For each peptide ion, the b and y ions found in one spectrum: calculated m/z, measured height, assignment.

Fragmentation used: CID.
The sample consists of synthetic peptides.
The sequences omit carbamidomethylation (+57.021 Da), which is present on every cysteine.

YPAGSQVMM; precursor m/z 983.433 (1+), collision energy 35
281.099(1.5) y2
332.160(4.2) b3
380.167(1.9) y3
389.182(6.2) b4
476.214(6.3) b5
508.226(4.0) y4
595.258(6.2) y5
604.273(37.9) b6
652.279(5.0) y6
703.341(100.0) b7
723.316(11.7) y7
820.369(28.0) y8
834.381(93.8) b8

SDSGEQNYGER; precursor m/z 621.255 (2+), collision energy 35
175.119(1.6) y1
203.066(2.3) b2
290.098(9.4) b3
304.162(5.5) y2
347.120(1.6) b4
361.183(43.0) y3
448.199(3.9) y7 2+
476.162(15.1) b5
520.226(100.0) y9 2+
524.246(29.8) y4
577.739(5.1) y10 2+
604.221(65.4) b6
638.289(33.4) y5
718.264(10.9) b7
766.348(31.9) y6
881.327(16.0) b8
895.390(9.4) y7
938.349(3.5) b9
952.412(16.5) y8
1039.444(13.4) y9
1067.391(14.3) b10

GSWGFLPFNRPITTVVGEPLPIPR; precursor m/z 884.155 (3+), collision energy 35
272.172(5.6) y2
298.200(0.1) y5 2+
331.140(0.4) b3
346.726(1.2) y6 2+
385.256(0.6) y3
388.162(1.0) b4
482.309(10.1) y4
489.293(2.0) y9 2+
535.230(3.1) b5
581.793(1.2) b10 2+
589.351(0.9) y11 2+
595.393(2.4) y5
630.320(16.9) b11 2+
639.874(1.4) y12 2+
648.314(9.5) b6
686.862(3.0) b12 2+
692.445(100.0) y6
696.417(0.6) y13 2+
737.385(3.4) b13 2+
744.943(2.6) y14 2+
745.367(1.8) b7
787.909(12.0) b14 2+
821.488(24.3) y7
837.444(72.9) b15 2+
878.509(32.2) y8
880.015(5.3) y16 2+
886.978(0.1) b16 2+
892.435(1.1) b8
915.489(21.0) b17 2+
953.549(2.2) y17 2+
977.578(75.3) y9
980.010(93.6) b18 2+
1006.478(1.4) b9
1028.536(4.5) b19 2+
1058.618(29.3) y19 2+
1076.646(6.7) y10
1132.152(10.3) y20 2+
1162.579(3.9) b10
1177.694(3.2) y11
1253.702(0.5) y22 2+
1259.632(0.3) b11
1278.742(2.7) y12
1372.716(3.1) b12
1391.826(0.3) y13
1473.764(0.9) b13
1488.878(0.8) y14
1574.811(0.2) b14
1673.880(1.1) b15
1772.948(0.3) b16
1829.970(0.2) b17
1959.012(0.6) b18

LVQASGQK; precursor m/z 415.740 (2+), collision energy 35
147.113(4.6) y1
210.116(0.2) y4 2+
213.160(41.1) b2
275.171(2.2) y2
309.664(14.1) y6 2+
332.193(10.5) y3
341.218(17.2) b3
359.198(13.2) y7 2+
419.225(0.3) y4
490.262(27.3) y5
499.287(3.0) b5
556.309(1.1) b6
618.321(100.0) y6
684.367(3.9) b7
717.389(2.6) y7

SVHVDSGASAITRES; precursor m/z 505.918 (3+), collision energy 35
187.108(1.1) b2
196.100(0.1) y3 2+
212.121(0.7) b4 2+
235.092(5.4) y2
246.624(0.9) y4 2+
303.166(16.1) y5 2+
313.151(2.6) b6 2+
324.167(1.5) b3
338.685(6.9) y6 2+
377.180(7.6) b8 2+
382.201(17.1) y7 2+
391.194(31.3) y3
417.719(6.0) y8 2+
420.696(20.6) b9 2+
423.235(2.5) b4
446.230(4.9) y9 2+
456.215(64.6) b10 2+
492.241(100.0) y4
512.757(13.4) b11 2+
538.262(3.4) b5
547.260(0.1) y11 2+
563.280(33.1) b12 2+
605.325(84.7) y5
625.294(2.6) b6
641.331(38.6) b13 2+
665.323(2.7) y13 2+
676.362(10.8) y6
682.315(2.0) b7
705.852(68.7) b14 2+
714.857(1.5) y14 2+
753.353(15.2) b8
763.394(8.0) y7
834.432(0.5) y8
840.385(8.5) b9
891.453(0.1) y9
911.422(23.6) b10
1024.506(0.3) b11
1093.512(0.1) y11

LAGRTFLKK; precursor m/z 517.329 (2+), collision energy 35
147.113(2.7) y1
185.128(2.3) b2
199.629(0.5) b4 2+
242.150(3.2) b3
250.153(0.1) b5 2+
268.184(0.2) y4 2+
275.208(6.4) y2
323.687(0.3) b6 2+
380.229(0.6) b7 2+
388.292(2.9) y3
396.758(0.7) y6 2+
398.251(3.4) b4
425.269(3.3) y7 2+
444.277(12.8) b8 2+
460.787(10.4) y8 2+
499.299(10.6) b5
535.360(1.1) y4
636.408(2.3) y5
646.367(13.0) b6
759.451(72.3) b7
792.509(1.3) y6
849.531(5.6) y7
887.546(100.0) b8
920.568(2.1) y8

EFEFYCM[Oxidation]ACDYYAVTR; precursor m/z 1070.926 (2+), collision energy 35
375.235(12.9) y3
406.161(4.2) b3
446.272(30.8) y4
524.232(3.4) y8 2+
553.229(3.9) b4
559.750(0.7) y9 2+
609.336(34.2) y5
713.283(15.3) y11 2+
716.293(9.1) b5
772.399(24.5) y6
794.815(19.0) y12 2+
868.349(46.1) y13 2+
876.323(6.8) b6
887.426(32.0) y7
932.871(22.8) y14 2+
1006.405(13.2) y15 2+
1023.359(12.6) b7
1047.456(60.4) y8
1094.396(8.8) b8
1118.494(49.2) y9
1254.426(10.0) b9
1265.529(41.4) y10
1369.453(7.7) b10
1425.560(100.0) y11
1532.517(16.0) b11
1588.623(48.2) y12
1695.580(18.2) b12
1735.691(14.1) y13
1766.617(13.2) b13
1864.734(1.0) y14
1865.686(25.9) b14
1966.733(4.3) b15

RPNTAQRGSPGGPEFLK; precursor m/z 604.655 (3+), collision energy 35
184.606(0.1) b3 2+
204.136(0.1) y3 2+
235.130(0.1) b4 2+
254.161(0.8) b2
260.197(3.7) y2
270.648(0.3) b5 2+
317.184(0.3) y5 2+
334.677(0.1) b6 2+
345.695(0.1) y6 2+
368.204(0.3) b3
374.205(0.6) y7 2+
407.265(8.7) y3
412.728(4.2) b7 2+
422.732(2.0) y8 2+
441.239(1.3) b8 2+
466.248(0.5) y9 2+
469.252(2.5) b4
484.755(2.7) b9 2+
494.759(0.7) y10 2+
533.281(0.8) b10 2+
536.308(0.6) y4
540.289(1.9) b5
561.792(4.1) b11 2+
590.302(12.5) b12 2+
633.361(1.2) y5
638.829(2.3) b13 2+
668.347(1.6) b6
672.357(0.7) y13 2+
690.382(3.0) y6
703.350(100.0) b14 2+
722.881(0.6) y14 2+
747.404(2.5) y7
776.884(72.2) b15 2+
779.902(1.1) y15 2+
824.449(6.3) b7
828.429(10.9) y16 2+
833.426(72.5) b16 2+
844.456(4.7) y8
881.470(0.1) b8
931.488(0.6) y9
968.502(0.2) b9
988.510(2.1) y10
1122.576(0.1) b11
1144.611(0.1) y11
1272.670(0.1) y12
1343.707(0.1) y13
1405.693(0.1) b14
1444.754(0.1) y14
1552.761(0.1) b15
1558.797(0.1) y15
1655.850(0.1) y16

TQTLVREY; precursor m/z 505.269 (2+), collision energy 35
182.081(8.9) y1
230.114(48.1) b2
311.124(3.1) y2
331.161(9.9) b3
340.192(0.4) y5 2+
350.211(0.9) b6 2+
390.716(1.0) y6 2+
414.732(13.2) b7 2+
444.245(6.1) b4
454.745(2.5) y7 2+
467.225(31.8) y3
543.314(7.7) b5
566.293(29.4) y4
679.377(27.1) y5
699.415(12.8) b6
780.425(100.0) y6
828.457(12.2) b7
908.484(0.3) y7